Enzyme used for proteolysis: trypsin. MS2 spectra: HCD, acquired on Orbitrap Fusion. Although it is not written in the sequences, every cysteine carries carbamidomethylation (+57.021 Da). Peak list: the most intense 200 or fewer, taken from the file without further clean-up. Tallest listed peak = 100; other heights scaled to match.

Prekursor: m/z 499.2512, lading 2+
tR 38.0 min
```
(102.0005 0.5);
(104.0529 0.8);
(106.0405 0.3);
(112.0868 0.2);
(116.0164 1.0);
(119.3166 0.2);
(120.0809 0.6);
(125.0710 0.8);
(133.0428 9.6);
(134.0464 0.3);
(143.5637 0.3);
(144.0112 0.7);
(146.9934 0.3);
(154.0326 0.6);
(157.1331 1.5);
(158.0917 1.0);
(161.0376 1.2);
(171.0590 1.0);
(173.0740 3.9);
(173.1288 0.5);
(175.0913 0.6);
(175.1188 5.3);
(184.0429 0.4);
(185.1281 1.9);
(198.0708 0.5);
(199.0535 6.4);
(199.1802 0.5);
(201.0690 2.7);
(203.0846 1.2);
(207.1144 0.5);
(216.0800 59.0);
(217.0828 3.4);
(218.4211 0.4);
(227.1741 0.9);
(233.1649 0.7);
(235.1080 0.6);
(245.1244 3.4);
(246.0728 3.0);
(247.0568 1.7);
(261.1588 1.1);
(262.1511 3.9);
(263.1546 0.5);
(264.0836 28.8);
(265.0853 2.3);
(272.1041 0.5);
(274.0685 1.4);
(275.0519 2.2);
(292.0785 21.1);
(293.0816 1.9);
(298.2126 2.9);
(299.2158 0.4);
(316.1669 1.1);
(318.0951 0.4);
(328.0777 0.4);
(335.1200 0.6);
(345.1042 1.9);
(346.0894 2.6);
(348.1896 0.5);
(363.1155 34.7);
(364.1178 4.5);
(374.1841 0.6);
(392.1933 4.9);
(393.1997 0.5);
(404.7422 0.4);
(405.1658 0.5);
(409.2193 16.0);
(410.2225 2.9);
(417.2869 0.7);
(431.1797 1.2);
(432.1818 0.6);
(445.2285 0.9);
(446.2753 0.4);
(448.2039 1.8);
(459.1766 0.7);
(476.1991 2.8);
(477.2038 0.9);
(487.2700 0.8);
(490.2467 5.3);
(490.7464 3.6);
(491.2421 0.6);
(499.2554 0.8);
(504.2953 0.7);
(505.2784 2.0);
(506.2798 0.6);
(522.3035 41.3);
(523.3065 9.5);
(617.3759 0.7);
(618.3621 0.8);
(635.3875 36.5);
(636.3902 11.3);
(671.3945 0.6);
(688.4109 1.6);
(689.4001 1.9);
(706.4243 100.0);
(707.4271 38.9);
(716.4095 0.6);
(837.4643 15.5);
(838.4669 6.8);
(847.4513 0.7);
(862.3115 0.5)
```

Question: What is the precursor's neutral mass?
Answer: Neutral mass: 996.488 Da; formula: (m/z − 1.00728) × 2.

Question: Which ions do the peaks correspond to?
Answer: {"175.12": "y1 +R", "262.15": "y2 +S", "409.22": "y3 +F", "522.30": "y4 +L", "635.39": "y5 +I", "706.42": "y6 +A", "837.46": "y7 +M", "292.08": "b2 +CM", "363.12": "b3 +A", "476.20": "b4 +I", "158.09": "y1-NH3", "245.12": "y2-NH3", "392.19": "y3-NH3", "504.30": "y4-H2O", "505.28": "y4-NH3", "617.38": "y5-H2O", "618.36": "y5-NH3", "688.41": "y6-H2O", "689.40": "y6-NH3", "274.07": "b2-H2O", "345.10": "b3-H2O", "133.04": "a1", "264.08": "a2", "335.12": "a3", "448.20": "a4", "490.25": "prec-H2O^2", "499.26": "prec^2", "157.13": "int(AI-CO)", "175.09": "int(MA-CO)", "185.13": "int(AI)", "199.18": "int(IL-CO)", "203.08": "int(MA)", "207.11": "int(FS-CO)", "227.17": "int(IL)", "233.16": "int(LF-CO)", "235.11": "int(FS)", "261.16": "int(LF)", "298.21": "int(AIL)", "316.17": "int(MAI)", "348.19": "int(LFS)", "104.05": "Imm-M", "112.09": "Imm-R-NH3", "120.08": "Imm-F", "134.05": "a1 isotope", "263.15": "y2 isotope", "265.09": "a2 isotope", "293.08": "b2 isotope", "299.22": "int(AIL) isotope", "364.12": "b3 isotope", "393.20": "y3-NH3 isotope", "410.22": "y3 isotope", "477.20": "b4 isotope", "490.75": "prec-H2O^2 isotope", "506.28": "y4-NH3 isotope", "523.31": "y4 isotope", "636.39": "y5 isotope", "707.43": "y6 isotope", "838.47": "y7 isotope"}

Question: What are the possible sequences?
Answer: CMAILFSR
Posterior probability: 99%
Alternatives: -

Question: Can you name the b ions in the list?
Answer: b2, b3 and b4.

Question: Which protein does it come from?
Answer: Outer membrane protein assembly factor BamB (FEAC_29150, A0A0D8FPZ5), residues 122 to 129.

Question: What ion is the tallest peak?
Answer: m/z 706.4243 is due to y6, that is, the last 6 residues (AILFSR), charge 1+.